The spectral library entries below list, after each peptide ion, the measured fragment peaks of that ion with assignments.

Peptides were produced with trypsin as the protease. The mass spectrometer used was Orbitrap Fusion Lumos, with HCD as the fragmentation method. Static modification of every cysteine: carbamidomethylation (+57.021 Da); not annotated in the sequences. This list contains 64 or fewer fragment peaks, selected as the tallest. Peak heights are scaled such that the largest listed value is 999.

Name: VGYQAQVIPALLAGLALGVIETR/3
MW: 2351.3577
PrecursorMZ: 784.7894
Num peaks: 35
169.097 67 int. PA
175.117 73 y1
178.032 65
185.127 77 int. AL
196.287 69
276.165 155 y2
282.180 149 int. IPA
312.741 80
341.217 164 int. QVI
356.167 93
514.781 100
518.291 177 y4
570.821 271
582.197 82
597.778 83
607.255 94
617.360 211 y5
627.364 132
627.864 187
635.628 86
647.311 113 b6
674.379 999 y6
691.388 149
746.381 147 b7
787.464 438 y7
858.499 419 y8
859.467 314 b8
911.436 121
1027.548 293 b10
1028.598 498 y10
1099.641 195 y11
1140.633 450 b11
1212.713 114 y12
1294.597 97
1657.932 98
Match probability: 99%